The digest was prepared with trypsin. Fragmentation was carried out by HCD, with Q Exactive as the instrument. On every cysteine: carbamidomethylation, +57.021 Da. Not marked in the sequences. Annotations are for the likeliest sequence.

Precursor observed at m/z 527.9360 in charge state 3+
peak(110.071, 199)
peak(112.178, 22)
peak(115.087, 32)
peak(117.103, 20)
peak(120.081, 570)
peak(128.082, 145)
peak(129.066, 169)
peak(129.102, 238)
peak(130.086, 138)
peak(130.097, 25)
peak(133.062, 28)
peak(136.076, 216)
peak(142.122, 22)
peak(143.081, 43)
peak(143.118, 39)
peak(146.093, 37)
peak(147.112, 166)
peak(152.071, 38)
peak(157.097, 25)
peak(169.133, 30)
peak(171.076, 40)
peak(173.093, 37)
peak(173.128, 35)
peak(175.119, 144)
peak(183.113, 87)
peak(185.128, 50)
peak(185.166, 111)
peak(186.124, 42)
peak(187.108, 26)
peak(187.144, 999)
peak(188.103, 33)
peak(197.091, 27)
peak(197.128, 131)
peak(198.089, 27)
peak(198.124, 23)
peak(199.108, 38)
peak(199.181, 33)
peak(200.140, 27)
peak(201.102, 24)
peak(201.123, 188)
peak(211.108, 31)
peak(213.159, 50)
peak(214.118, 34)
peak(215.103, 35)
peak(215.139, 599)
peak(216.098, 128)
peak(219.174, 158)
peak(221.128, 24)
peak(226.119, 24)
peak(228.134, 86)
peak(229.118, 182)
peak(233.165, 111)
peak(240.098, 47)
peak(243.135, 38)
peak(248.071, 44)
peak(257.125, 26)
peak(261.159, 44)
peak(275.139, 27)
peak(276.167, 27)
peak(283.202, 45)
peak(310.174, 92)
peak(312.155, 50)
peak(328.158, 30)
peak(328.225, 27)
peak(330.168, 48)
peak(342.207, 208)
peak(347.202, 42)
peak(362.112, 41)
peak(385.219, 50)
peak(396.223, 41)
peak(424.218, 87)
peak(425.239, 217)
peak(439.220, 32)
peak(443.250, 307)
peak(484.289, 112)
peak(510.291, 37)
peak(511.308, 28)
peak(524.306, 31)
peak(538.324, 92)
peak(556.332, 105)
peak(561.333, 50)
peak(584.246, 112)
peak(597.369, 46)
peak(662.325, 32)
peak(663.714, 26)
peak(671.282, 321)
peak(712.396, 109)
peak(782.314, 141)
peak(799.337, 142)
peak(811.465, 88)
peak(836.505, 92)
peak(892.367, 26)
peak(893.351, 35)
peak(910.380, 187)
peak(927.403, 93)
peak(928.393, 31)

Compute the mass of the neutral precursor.
In daltons, 1580.786, from (m/z − 1.00728) × 3.

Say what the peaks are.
[(147.11, "y1"), (310.17, "y2"), (424.22, "y3"), (584.25, "y4"), (671.28, "y5"), (799.34, "y6"), (927.40, "y7"), (215.14, "b2"), (328.23, "b3"), (443.25, "b4"), (556.33, "b5"), (129.10, "y1-H2O"), (130.09, "y1-NH3"), (782.31, "y6-NH3"), (910.38, "y7-NH3"), (197.13, "b2-H2O"), (425.24, "b4-H2O"), (538.32, "b5-H2O"), (187.14, "a2"), (185.17, "int LV-CO"), (188.10, "int QS-CO"), (198.09, "int QS-H2O"), (200.14, "int VQ-CO"), (201.12, "int LD-CO"), (213.16, "int LV"), (216.10, "int QS"), (228.13, "int VQ"), (229.12, "int LD"), (248.07, "int SC"), (257.13, "int QQ"), (362.11, "int SCN"), (136.08, "immonium Y")]

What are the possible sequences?
TLLDLVQQSCNYK 99%

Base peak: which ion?
The m/z 187.144 peak is a2, meaning the first 2 residues (TL), charge 1+, minus CO.

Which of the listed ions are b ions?
b2, b3, b4 and b5.

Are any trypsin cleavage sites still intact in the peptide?
None present.

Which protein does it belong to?
NHP2-like protein 1 (SNU13, B5FZ04), residues 21 to 33.